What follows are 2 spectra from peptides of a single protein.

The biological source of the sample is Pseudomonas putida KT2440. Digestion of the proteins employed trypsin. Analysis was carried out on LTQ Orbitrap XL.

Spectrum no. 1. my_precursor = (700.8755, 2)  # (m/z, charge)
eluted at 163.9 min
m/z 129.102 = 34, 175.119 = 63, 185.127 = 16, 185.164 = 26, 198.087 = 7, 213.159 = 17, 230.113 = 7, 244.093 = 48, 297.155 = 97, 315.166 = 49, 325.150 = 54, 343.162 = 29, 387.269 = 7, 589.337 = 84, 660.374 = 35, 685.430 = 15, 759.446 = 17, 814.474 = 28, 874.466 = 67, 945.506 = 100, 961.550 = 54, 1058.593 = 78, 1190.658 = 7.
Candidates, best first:
* EGGVLADVAPTMLK (confidence 99%)
Labelled peaks: 129.10 [y1-H2O] | 185.13 [int. LA] | 185.16 [int. VL-CO] | 213.16 [int. VL] | 244.09 [b3] | 315.17 [a4] | 325.15 [b4-H2O] | 343.16 [b4] | 589.34 [y5] | 660.37 [y6] | 759.45 [y7] | 874.47 [y8] | 945.51 [y9] | 1058.59 [y10]

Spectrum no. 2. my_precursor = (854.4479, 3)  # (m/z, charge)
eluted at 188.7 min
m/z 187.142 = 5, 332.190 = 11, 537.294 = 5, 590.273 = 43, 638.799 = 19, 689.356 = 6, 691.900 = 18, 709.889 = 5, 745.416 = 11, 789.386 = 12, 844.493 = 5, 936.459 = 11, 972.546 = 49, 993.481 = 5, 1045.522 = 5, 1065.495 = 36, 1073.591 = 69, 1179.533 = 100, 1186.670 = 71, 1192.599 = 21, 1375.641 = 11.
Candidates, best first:
* AIRDGEFFENPVLTGAVDKAVGAGK (confidence 90%)
Labelled peaks: 332.19 [y4] | 537.29 [y12^2+] | 590.27 [b10^2+] | 638.80 [b11^2+] | 691.90 [y15^2+] | 745.42 [y8] | 789.39 [b7] | 844.49 [y9] | 936.46 [b8] | 972.55 [y11] | 1065.50 [b9] | 1073.59 [y12] | 1179.53 [b10] | 1186.67 [y13] | 1375.64 [b12]

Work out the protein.
2,3-bisphosphoglycerate-independent phosphoglycerate mutase (gpmI, Q88CX4).

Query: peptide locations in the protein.
AIRDGEFFENPVLTGAVDKAVGAGK (87-111), EGGVLADVAPTMLK (479-492).

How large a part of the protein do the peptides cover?
39 of 511 residues (8%).